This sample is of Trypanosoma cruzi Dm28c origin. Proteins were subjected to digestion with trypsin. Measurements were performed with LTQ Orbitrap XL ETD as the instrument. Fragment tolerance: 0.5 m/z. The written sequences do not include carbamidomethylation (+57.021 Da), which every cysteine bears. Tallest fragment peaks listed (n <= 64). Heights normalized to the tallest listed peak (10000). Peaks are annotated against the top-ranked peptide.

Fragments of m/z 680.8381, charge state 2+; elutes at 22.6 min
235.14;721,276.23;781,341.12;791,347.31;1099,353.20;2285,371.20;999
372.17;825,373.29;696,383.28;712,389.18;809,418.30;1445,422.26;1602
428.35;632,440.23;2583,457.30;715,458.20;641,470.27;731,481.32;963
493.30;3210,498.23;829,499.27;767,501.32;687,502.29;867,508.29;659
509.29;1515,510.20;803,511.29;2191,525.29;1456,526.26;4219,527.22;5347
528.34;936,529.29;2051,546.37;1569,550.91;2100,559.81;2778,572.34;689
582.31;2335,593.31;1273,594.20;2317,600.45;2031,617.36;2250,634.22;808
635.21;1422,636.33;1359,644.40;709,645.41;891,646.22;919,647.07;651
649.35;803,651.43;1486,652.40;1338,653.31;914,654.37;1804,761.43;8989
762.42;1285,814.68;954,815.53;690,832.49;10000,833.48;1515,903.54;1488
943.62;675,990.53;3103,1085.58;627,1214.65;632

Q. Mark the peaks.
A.
276.23,y2
347.31,y3
418.30,y4
546.37,y5
617.36,y6
761.43,y8
832.49,y9
903.54,y10
990.53,y11
559.81,y12^2+
371.20,b3
529.29,b5
600.45,b6
943.62,b10
1085.58,b12
353.20,b3-H2O
440.23,b4-H2O
511.29,b5-H2O
582.31,b6-H2O
501.32,a5
572.34,a6
762.42,y8 isotope
833.48,y9 isotope

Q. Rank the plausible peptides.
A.
#1 ELQSAASGAQAAEK | 0.99

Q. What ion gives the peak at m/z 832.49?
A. The peak at m/z 832.49 is assigned to y9, which represents the last 9 residues (ASGAQAAEK), charge 1+.